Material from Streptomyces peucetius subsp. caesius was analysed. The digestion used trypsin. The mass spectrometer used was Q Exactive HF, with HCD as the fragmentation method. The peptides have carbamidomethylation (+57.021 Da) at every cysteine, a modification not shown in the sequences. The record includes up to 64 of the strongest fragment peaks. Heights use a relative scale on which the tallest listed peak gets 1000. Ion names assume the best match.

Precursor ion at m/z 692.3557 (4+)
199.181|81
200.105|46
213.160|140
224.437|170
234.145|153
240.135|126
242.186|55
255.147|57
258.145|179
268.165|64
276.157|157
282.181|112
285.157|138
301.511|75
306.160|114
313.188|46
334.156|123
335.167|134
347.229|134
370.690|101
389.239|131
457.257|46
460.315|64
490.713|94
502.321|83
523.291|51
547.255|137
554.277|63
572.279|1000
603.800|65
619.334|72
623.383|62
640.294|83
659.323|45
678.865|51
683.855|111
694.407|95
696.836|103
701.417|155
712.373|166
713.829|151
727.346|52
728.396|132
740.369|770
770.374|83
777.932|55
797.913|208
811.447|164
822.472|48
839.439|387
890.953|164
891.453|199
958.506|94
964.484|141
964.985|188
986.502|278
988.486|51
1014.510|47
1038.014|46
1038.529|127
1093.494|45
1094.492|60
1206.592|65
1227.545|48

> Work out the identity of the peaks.
572.279 [b6] | 740.369 [b8] | 839.439 [b9] | 986.502 [b10] | 797.913 [y14(2+)] | 891.453 [y15(2+) M+1] | 964.985 [y16(2+) M+1] | 258.145 [y2-H2O] | 712.373 [a8] | 890.953 [y15(2+)] | 811.447 [a9] | 276.157 [y2] | 701.417 [y6] | 964.484 [y16(2+)] | 335.167 [b7(2+)] | 389.239 [y3] | 334.156 [internal FW] | 306.160 [internal FW-CO] | 683.855 [y12(2+)] | 370.690 [b8(2+)] | 958.506 [a10] | 502.321 [y4] | 619.334 [y11(2+)] | 268.165 [internal PAV] | 554.277 [b6-H2O] | 457.257 [b5] | 313.188 [internal AQL] | 200.105 [internal AQ]

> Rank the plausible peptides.
ARATGDPAVFWLDEGRAHDAQLIEK, 99%

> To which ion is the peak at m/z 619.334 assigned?
Ion y11(2+) is the peak at m/z 619.334: the last 11 residues (GRAHDAQLIEK), charge 2+.